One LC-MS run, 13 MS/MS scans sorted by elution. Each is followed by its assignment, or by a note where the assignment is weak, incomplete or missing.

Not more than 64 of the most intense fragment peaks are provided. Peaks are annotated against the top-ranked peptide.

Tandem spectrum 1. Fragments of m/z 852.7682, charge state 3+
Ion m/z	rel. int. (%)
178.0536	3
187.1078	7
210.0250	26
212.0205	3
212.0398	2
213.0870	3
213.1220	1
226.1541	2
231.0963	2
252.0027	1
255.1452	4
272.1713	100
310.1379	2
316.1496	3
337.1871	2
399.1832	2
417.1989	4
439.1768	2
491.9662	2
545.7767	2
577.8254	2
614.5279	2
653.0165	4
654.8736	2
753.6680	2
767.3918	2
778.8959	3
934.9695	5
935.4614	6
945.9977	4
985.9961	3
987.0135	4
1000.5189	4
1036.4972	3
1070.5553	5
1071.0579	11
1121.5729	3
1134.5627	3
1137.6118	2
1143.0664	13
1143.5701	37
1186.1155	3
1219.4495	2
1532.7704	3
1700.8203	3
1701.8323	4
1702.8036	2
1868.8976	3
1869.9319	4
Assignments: no assignments
Sequence: not identified

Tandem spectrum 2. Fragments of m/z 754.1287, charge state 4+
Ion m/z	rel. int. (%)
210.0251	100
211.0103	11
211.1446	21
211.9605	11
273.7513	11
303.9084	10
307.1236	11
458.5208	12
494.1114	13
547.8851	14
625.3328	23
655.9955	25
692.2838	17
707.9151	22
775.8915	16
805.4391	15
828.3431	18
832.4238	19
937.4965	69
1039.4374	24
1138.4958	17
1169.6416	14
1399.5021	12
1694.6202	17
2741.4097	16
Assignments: 805.44 [y7] | 775.89 [y15++] | 832.42 [y16++] | 937.50 [y18++] | 625.33 [y18+++] | 828.34 [b7] | 1039.44 [b10] | 1138.50 [b11]
Sequence: GHVWSTC(cam)PGGVPLISNEAGSTVEGEKSKK as its M+2 isotope
Chance of being right: 60%

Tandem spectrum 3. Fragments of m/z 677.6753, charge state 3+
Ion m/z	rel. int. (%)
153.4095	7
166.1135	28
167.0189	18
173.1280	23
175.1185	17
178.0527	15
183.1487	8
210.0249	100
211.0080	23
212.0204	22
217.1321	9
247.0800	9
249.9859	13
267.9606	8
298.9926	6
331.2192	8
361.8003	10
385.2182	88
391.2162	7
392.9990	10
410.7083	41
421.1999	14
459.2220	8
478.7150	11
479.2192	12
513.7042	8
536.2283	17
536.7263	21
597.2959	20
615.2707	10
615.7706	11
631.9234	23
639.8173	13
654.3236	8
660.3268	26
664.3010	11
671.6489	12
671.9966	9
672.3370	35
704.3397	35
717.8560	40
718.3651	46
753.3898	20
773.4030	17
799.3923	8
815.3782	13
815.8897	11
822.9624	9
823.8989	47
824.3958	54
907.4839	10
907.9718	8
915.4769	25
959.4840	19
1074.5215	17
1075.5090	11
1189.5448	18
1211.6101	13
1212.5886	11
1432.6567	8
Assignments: 175.12 [y1] | 331.22 [y2] | 166.11 [y2++] | 410.71 [y6++] | 639.82 [y10++] | 717.86 [y12++] | 823.90 [y14++] | 385.22 [b3] | 597.30 [b5] | 654.32 [b6] | 753.39 [b7] | 1211.61 [b11] | 672.34 [y5-NH3] | 459.22 [y7-H2O++] | 815.38 [y14-NH3++] | 672.00 [parent-NH3+++] | 824.40 [y14++ M+1]
Sequence: RLDPN(deam)GVPFVDMQTERR
Chance of being right: 90%
Molecular formula: C86H139N27O28S

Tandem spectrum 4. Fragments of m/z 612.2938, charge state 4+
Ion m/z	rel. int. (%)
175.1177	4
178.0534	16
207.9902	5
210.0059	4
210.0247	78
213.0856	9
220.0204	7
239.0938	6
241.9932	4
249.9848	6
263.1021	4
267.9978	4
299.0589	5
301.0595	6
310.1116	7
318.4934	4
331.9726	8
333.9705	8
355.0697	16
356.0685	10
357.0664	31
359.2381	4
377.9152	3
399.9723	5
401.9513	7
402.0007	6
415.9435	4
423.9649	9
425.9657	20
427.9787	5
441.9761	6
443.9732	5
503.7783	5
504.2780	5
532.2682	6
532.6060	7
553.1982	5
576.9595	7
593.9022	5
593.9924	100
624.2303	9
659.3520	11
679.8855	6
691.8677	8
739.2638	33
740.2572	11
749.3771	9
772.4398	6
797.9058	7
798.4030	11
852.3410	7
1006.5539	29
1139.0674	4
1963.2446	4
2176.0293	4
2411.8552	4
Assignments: 175.12 [y1] | 359.24 [y3] | 659.35 [y5] | 772.44 [y6] | 1006.55 [y8] | 503.78 [y8++] | 691.87 [y11++] | 749.38 [y12++] | 797.91 [y13++] | 532.27 [y13+++] | 310.11 [b3] | 553.20 [b5] | 624.23 [b6] | 739.26 [b7] | 852.34 [b8] | 504.28 [y8++ M+1] | 532.61 [y13+++ M+1] | 798.40 [y13++ M+1]
Sequence: N(deam)GHNEADLPDFTQPHLYHAIR
Chance of being right: 90%
Molecular formula: C108H156N32O34

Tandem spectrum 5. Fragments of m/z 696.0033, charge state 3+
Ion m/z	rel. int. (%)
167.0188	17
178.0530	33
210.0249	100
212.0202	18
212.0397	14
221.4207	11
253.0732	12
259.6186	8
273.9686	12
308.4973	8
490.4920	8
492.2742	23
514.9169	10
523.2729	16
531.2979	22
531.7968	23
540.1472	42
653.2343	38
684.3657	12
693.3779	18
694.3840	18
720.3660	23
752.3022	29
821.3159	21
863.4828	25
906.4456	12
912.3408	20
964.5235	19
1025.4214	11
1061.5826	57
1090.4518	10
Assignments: 523.27 [y5] | 693.38 [y7] | 863.48 [y9] | 964.52 [y10] | 1061.58 [y11] | 531.30 [y11++] | 540.15 [b5] | 653.23 [b6] | 752.30 [b7] | 912.34 [b8] | 1025.42 [b9] | 253.07 [a2] | 531.80 [y11++ M+1]
Sequence: C(pyrocam)HSGDIVC(cam)LPTGIAVGHGPR
Chance of being right: 35%

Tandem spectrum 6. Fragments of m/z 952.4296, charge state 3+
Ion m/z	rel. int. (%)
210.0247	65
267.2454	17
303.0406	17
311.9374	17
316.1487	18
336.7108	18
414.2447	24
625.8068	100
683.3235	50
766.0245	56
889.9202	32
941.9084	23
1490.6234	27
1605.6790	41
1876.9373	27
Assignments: 414.24 [y4] | 625.81 [y10++] | 683.32 [y11++] | 889.92 [y15++] | 316.15 [b3] | 1490.62 [b14] | 1605.68 [b15]
Sequence: SLDEN(deam)GFPTDARADDYARWMEAPAR
Chance of being right: 60%

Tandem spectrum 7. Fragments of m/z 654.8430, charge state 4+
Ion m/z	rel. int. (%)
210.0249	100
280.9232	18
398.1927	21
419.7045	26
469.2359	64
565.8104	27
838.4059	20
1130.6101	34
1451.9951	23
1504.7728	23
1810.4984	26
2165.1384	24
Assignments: 1130.61 [y9] | 565.81 [y9++] | 838.41 [b7] | 419.70 [b7++] | 469.24 [b8++]
Sequence: AHRVNMEVVYPSTPAQYFHVLR as its M+2 isotope
Chance of being right: 60%

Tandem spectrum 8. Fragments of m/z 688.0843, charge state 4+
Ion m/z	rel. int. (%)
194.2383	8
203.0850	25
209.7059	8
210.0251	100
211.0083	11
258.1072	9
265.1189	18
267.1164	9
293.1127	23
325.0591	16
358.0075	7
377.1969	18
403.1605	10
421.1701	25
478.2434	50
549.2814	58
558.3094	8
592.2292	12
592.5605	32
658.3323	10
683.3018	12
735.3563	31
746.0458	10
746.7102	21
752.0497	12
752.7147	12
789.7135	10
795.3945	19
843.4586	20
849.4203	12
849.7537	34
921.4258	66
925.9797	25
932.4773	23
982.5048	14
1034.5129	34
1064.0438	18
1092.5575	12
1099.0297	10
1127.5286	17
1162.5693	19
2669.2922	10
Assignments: 377.20 [y3] | 478.24 [y4] | 549.28 [y5] | 735.36 [y6] | 921.43 [y8] | 1034.51 [y9] | 1162.57 [y10] | 932.48 [y16++] | 752.05 [y19+++] | 849.42 [y21+++] | 203.09 [b2] | 795.39 [y14-NH3++] | 1127.53 [b19-NH3++] | 258.11 [internal EQ] | 265.12 [internal YE-CO] | 293.11 [internal YE] | 403.16 [internal YEQ-H2O] | 421.17 [internal YEQ] | 849.75 [y21+++ M+1]
Sequence: AMYEQYVKEQTSKQLGEWATAMR as its M+1 isotope
Chance of being right: 90%
Molecular formula: C120H186N32O38S2

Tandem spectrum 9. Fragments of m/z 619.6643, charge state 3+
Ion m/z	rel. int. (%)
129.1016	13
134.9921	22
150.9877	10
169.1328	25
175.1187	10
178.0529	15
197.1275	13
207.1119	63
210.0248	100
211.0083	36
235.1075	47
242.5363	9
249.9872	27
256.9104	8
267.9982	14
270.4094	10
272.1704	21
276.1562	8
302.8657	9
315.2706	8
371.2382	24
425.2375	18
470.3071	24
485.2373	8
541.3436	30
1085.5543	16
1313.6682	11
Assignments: 175.12 [y1] | 272.17 [y2] | 371.24 [y3] | 470.31 [y4] | 541.34 [y5] | 1085.55 [y10] | 1313.67 [y12] | 235.11 [b2] | 207.11 [a2] | 169.13 [internal PV-CO] | 197.13 [internal PV] | 425.24 [internal PVID]
Sequence: SFLPVIDTAENEAVVPR
Chance of being right: 99%
Molecular formula: C83H133N21O27; Termini: one end was not made by the enzyme

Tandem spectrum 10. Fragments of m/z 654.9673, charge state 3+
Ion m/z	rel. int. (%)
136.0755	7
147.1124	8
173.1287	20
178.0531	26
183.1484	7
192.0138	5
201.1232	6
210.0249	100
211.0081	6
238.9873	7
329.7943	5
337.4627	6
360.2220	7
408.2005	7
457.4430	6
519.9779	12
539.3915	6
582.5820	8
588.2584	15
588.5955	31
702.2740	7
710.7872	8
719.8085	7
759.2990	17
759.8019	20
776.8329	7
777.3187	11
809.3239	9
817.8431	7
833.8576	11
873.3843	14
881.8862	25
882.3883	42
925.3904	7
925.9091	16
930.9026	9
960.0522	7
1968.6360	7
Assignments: 147.11 [y1] | 360.22 [y3] | 776.83 [y12++] | 881.89 [y14++] | 588.26 [y14+++] | 925.39 [y15++] | 201.12 [b2] | 809.32 [b7] | 873.38 [y14-NH3++] | 173.13 [a2] | 136.08 [imm(Y)] | 882.39 [y14++ M+1]
Sequence: LSPLDNMYYPLEENVK with a calcium ion in place of two protons (+37.947 Da); the site is not settled
Chance of being right: 40%

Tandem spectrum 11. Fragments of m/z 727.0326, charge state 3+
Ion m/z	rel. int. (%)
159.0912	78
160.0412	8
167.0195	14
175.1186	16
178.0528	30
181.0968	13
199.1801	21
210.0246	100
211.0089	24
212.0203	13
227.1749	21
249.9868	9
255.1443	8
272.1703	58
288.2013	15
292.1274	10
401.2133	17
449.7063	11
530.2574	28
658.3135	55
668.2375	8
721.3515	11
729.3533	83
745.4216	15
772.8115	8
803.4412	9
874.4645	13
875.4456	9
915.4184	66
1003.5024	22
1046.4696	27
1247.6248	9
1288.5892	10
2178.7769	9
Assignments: 175.12 [y1] | 272.17 [y2] | 401.21 [y3] | 530.26 [y4] | 658.31 [y5] | 729.35 [y6] | 915.42 [y7] | 227.17 [b2] | 803.44 [b7] | 874.46 [b8] | 1003.50 [b9] | 255.14 [y2-NH3] | 449.71 [y7-NH3++] | 199.18 [a2] | 159.09 [imm(W)]
Sequence: LLLEYGNAELM(ox)WAQEEPR as its M+1 isotope
Chance of being right: 90%
Molecular formula: C97H148N24O31S

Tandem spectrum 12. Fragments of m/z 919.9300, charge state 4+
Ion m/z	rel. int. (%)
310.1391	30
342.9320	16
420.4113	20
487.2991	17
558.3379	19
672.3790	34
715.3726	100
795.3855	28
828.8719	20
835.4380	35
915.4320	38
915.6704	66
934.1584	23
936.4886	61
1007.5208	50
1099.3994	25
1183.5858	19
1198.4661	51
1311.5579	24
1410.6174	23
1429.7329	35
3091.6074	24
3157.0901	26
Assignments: 487.30 [y4] | 558.34 [y5] | 672.38 [y6] | 835.44 [y7] | 936.49 [y8] | 1007.52 [y9] | 1429.73 [y13] | 715.37 [y13++] | 795.39 [y14++] | 1099.40 [b9-NH3] | 1198.47 [b10-NH3] | 1311.56 [b11-NH3] | 1410.62 [b12-NH3] | 915.43 [parent-NH3++++] | 310.14 [internal PPD]
Sequence: C(cam)KYYDEAGEVLVNMNVSNC(cam)PPDIATYNAALQR as its M+1 isotope
Chance of being right: 85%
Molecular formula: C157H243N43O53S3

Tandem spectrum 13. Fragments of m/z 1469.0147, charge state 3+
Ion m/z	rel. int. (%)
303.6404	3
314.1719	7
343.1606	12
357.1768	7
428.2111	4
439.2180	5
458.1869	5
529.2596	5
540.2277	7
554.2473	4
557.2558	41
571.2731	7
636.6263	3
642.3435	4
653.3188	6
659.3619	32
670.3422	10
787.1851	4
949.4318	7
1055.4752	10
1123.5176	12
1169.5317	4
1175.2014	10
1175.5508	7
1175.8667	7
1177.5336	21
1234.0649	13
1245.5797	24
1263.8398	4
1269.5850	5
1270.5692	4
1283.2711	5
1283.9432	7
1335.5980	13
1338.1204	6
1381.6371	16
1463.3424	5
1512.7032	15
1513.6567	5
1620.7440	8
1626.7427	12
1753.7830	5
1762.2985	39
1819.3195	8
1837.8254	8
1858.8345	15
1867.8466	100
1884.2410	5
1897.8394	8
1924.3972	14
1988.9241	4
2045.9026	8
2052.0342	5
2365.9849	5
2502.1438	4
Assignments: 659.36 [y5] | 1123.52 [y9] | 1335.60 [y11] | 1626.74 [y14] | 1897.84 [y16] | 949.43 [y16++] | 1055.48 [y18++] | 1177.53 [y20++] | 1234.06 [y21++] | 1269.59 [y22++] | 1338.12 [y23++] | 1381.64 [y24++] | 1512.70 [y26++] | 1620.74 [y28++] | 1762.30 [y30++] | 1819.32 [y31++] | 1867.85 [y32++] | 1924.40 [y33++] | 1988.92 [y34++] | 2045.90 [y35++] | 314.17 [b3] | 428.21 [b4] | 557.26 [b5] | 670.34 [b6] | 529.26 [y4-NH3] | 642.34 [y5-NH3] | 1753.78 [y30-NH3++] | 1858.83 [y32-H2O++] | 540.23 [b5-NH3] | 653.32 [b6-NH3] | 1245.58 [b22-NH3++] | 343.16 [internal VNE] | 357.18 [internal NEL]
Sequence: DVVNELPNPWTDYVSHALPFPDRDAGYPDEYGDIGQWR as its M+1 isotope
Chance of being right: 99%
Molecular formula: C200H279N51O63

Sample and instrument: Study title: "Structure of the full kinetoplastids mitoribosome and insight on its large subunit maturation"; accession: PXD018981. The study's record names Leishmania tarentolae and Trypanosoma cruzi cruzi. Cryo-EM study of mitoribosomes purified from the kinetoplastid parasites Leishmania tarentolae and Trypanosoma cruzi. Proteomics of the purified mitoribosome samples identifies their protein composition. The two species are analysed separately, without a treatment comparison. Digestion of the proteins employed trypsin. MS/MS acquired on Q Exactive.